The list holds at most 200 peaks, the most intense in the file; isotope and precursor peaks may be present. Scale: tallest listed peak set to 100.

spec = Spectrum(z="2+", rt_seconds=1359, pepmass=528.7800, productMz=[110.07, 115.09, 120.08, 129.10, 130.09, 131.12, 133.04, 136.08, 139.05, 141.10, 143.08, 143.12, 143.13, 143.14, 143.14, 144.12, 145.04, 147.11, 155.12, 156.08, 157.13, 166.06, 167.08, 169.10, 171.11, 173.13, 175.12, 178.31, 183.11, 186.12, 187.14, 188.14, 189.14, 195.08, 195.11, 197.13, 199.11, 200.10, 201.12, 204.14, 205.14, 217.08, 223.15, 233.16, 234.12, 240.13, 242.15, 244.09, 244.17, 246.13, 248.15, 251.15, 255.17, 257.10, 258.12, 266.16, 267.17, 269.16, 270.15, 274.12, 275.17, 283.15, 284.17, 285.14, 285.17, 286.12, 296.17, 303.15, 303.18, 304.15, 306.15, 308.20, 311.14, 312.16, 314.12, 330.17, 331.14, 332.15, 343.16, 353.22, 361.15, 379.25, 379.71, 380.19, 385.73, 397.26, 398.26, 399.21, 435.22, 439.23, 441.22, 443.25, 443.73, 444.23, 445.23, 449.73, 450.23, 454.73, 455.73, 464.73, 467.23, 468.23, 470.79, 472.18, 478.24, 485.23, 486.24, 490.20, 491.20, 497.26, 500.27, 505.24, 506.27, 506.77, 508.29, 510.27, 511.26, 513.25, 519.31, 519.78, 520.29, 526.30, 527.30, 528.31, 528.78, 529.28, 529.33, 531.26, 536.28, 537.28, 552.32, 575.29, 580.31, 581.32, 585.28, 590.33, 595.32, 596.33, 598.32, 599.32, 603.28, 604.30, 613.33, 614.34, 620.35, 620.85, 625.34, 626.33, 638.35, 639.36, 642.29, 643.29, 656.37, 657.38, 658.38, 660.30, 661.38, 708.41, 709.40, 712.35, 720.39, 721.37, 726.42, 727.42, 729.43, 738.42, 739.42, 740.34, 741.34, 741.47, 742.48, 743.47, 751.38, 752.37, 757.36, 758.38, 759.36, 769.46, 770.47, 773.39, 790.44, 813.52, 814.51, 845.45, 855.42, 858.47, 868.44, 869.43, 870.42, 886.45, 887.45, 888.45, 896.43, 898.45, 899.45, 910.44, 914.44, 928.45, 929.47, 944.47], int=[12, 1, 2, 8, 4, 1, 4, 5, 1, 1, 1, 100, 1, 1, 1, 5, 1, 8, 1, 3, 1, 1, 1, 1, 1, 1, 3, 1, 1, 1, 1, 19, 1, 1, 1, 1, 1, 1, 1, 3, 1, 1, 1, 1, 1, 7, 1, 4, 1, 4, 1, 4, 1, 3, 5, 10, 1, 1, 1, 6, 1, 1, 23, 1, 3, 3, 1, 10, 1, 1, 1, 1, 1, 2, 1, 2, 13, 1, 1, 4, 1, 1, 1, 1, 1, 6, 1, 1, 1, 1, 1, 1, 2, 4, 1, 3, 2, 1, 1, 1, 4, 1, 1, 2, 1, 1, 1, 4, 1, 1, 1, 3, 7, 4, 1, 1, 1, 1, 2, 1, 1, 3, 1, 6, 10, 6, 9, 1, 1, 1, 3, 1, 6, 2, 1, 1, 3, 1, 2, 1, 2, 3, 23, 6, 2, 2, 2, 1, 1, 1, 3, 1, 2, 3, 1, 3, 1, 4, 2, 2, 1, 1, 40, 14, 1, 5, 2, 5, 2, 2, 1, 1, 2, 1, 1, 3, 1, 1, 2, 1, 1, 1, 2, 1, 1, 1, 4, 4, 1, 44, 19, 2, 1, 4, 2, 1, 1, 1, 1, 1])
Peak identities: 147.11 [y1], 284.17 [y2], 397.26 [y3], 526.30 [y4], 613.33 [y5], 726.42 [y6], 886.45 [y7], 443.73 [y7++], 171.11 [b1], 331.14 [b2], 444.23 [b3], 531.26 [b4], 660.30 [b5], 773.39 [b6], 910.44 [b7], 455.73 [b7++], 129.10 [y1-H2O], 130.09 [y1-NH3], 266.16 [y2-H2O], 379.25 [y3-H2O], 508.29 [y4-H2O], 595.32 [y5-H2O], 708.41 [y6-H2O], 868.44 [y7-H2O], 869.43 [y7-NH3], 513.25 [b4-H2O], 642.29 [b5-H2O], 143.12 [a1], 303.15 [a2], 528.78 [precursor++], 173.13 [int LS-CO], 183.11 [int LS-H2O], 201.12 [int LS], 217.08 [int SE], 223.15 [int IH-CO], 246.13 [int C[+57.0215]L-CO], 251.15 [int IH], 274.12 [int C[+57.0215]L], 312.16 [int LSE-H2O], 330.17 [int LSE], 361.15 [int C[+57.0215]LS], 380.19 [int EIH], 443.25 [int LSEI], 467.23 [int SEIH], 490.20 [int C[+57.0215]LSE], 110.07 [imm. H], 133.04 [imm. C(cam)], 267.17 [y2-H2O 13C], 285.17 [y2 13C], 304.15 [a2 13C], 332.15 [b2 13C], 398.26 [y3 13C], 445.23 [b3 13C], 468.23 [int SEIH 13C], 491.20 [int C[+57.0215]LSE 13C], 527.30 [y4 13C], 529.28 [precursor++ 13C], 596.33 [y5-H2O 13C], 614.34 [y5 13C], 643.29 [b5-H2O 13C], 709.40 [y6-H2O 13C], 727.42 [y6 13C], 887.45 [y7 13C], 888.45 [y7 13C2]
Interpretation: [+57.0215]-LC[+57.0215]LSEIHK (confidence 0.85)
Mods: carbamidomethylation on the N-terminus and carbamidomethylation on C2 | Calculated monoisotopic mass: 1055.5434 Da | Explained intensity: 65% | Bonds covered: 7 of 7 | Stretches of unproven order: none

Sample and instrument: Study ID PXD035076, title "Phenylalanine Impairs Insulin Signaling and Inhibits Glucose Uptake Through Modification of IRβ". The sample derives from Homo sapiens. The study asks whether phenylalanine impairs insulin signalling by modifying the insulin receptor. FLAG-tagged insulin receptor was expressed in HepG2 cells grown without or with methyl-phenylalanine, immunoprecipitated and analysed by LC-MS/MS to detect phenylalanylation of lysine 1057/1079 of the receptor beta chain. Conditions of this sample: strain: HepG2; material: cells; genotype: ectopic expression of FLAG-tagged insulin receptor; extract: anti-FLAG immunoprecipitation of insulin receptor, on-bead trypsin digest. Enzyme used for proteolysis: trypsin. Spectra from Orbitrap Fusion Lumos, fragmentation method HCD.